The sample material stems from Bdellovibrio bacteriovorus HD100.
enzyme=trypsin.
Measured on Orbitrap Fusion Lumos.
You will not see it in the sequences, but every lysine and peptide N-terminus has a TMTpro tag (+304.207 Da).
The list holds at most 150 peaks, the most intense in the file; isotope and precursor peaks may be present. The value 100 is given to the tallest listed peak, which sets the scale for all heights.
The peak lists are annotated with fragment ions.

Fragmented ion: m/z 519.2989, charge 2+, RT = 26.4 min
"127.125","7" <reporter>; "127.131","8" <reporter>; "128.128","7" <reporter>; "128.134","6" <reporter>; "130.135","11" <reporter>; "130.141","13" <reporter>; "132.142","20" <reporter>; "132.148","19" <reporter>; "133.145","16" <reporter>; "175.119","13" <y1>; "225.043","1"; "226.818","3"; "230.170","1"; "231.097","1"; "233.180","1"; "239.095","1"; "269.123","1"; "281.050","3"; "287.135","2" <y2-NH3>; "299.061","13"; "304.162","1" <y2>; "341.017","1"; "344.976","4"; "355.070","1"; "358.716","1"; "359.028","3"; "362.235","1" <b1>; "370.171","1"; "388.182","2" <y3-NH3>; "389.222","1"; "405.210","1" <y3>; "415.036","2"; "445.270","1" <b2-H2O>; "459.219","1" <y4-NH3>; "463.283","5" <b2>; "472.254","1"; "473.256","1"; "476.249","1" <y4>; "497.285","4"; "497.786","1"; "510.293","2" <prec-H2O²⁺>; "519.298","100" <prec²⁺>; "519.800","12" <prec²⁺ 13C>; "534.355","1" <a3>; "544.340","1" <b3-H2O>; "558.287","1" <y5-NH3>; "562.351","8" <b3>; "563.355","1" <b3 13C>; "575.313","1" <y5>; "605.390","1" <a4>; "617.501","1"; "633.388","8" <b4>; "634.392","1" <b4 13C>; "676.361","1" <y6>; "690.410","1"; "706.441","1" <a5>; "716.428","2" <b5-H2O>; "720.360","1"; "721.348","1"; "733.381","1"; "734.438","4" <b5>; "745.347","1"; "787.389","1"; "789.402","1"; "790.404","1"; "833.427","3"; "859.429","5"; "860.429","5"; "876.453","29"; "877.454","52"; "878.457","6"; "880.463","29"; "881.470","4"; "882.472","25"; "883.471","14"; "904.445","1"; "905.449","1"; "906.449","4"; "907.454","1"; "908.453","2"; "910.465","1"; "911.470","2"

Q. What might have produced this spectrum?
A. GTVATER
Confidence: confident

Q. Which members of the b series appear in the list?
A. b1, b2, b3, b4 and b5.

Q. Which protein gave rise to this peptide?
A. Signal peptide peptidase (sppA, Q6MP04), residues 198 to 204.

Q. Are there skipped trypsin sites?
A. Zero missed sites.